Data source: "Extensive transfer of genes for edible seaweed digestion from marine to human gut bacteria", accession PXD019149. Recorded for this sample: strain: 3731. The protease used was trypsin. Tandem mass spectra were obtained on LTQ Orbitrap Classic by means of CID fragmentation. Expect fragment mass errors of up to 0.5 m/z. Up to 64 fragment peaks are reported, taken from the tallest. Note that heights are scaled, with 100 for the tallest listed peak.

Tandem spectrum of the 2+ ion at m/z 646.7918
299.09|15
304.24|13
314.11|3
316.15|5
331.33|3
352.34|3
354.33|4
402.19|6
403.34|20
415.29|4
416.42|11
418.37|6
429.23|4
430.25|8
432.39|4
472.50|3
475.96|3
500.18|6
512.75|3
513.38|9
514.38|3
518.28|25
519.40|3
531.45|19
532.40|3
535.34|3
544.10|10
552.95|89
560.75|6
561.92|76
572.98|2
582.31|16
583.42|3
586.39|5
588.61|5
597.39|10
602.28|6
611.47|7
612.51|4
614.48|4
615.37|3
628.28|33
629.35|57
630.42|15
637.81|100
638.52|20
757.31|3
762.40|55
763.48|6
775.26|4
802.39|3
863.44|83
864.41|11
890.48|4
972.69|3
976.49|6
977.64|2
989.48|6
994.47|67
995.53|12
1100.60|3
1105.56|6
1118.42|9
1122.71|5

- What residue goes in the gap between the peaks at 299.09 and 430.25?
  Measured gap 131.16 versus residue mass 131.04: a match to methionine (M).

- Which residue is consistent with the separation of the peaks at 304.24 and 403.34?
  A gap of 99.10 fits valine (V), residue mass 99.07.

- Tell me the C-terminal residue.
  That is arginine (R).

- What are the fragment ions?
  299.09,b3
304.24,y2
402.19,a4
403.34,y3
430.25,b4
432.39,y7++
513.38,b5-H2O
518.28,y4
519.40,y4 isotope
531.45,b5
532.40,b5 isotope
552.95,y9-H2O++
561.92,y9++
597.39,y10++
628.28,b6-H2O
629.35,b6-NH3 or y5-H2O
637.81,precursor-H2O++
757.31,b7-H2O
762.40,y6
763.48,y6 isotope
863.44,y7
864.41,y7 isotope
890.48,b8
976.49,y8-H2O
977.64,y8-H2O isotope
989.48,b9
994.47,y8
995.53,y8 isotope
1100.60,b10-H2O
1105.56,y9-NH3
1118.42,b10

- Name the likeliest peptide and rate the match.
  VAQMTDEDVER
Confidence: 99%
Other possibilities: -

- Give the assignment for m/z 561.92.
  m/z 561.92 corresponds to y9++, i.e. the last 9 residues (QMTDEDVER), charge 2+.